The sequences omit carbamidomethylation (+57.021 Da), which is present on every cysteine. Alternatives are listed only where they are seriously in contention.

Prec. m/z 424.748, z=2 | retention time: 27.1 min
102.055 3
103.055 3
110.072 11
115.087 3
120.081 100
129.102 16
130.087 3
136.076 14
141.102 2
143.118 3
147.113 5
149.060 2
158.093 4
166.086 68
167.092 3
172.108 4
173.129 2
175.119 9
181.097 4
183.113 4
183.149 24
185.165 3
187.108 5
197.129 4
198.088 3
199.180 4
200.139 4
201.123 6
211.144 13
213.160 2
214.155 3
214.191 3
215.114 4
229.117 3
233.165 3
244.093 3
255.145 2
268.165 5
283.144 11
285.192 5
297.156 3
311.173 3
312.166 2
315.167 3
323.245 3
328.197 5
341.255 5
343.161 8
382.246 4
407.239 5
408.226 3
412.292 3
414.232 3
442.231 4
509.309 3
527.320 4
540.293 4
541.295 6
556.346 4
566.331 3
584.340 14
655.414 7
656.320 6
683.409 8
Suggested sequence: KLVADGVF [very likely, 95%]
Modifications: none | Chemical formula: C40H65N9O11 | Theoretical neutral mass: 847.4804 Da | Observed mass: 847.481 Da | Cleavage: one end was not made by the enzyme
Peak identities:
166.086	y1+
341.255	b3+
412.292	b4+
527.320	b5+
584.340	b6+
683.409	b7+
323.245	b3-H2O+
509.309	b5-H2O+
566.331	b6-H2O+
214.191	a2+
556.346	a6+
655.414	a7+
185.165	internal LV-CO
213.160	internal LV
244.093	internal ADG
343.161	internal VADG
120.081	imm. F
167.092	y1+ 13C

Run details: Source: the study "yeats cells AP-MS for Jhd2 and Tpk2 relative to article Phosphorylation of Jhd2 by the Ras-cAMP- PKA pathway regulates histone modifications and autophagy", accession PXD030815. The material is from Saccharomyces cerevisiae. Yeast grown in YPD to OD600 1.0; bead-beater lysis; anti-FLAG or IgG bead pull-down of tagged bait; on-bead reduction, alkylation, trypsin digestion; C18 desalting; nanoLC (PepMap C18, 70 min gradient) on Q Exactive HF, DDA; Proteome Discoverer search with phosphosites. The sample: material: affinity-purified protein complexes from cell lysate; medium: YPD rich medium; time: grown to OD600 1.0; extract: anti-FLAG or IgG bead affinity purification, on-bead trypsin digest. For digestion, trypsin was used. Fragmentation was carried out by HCD, with Q Exactive HF as the instrument.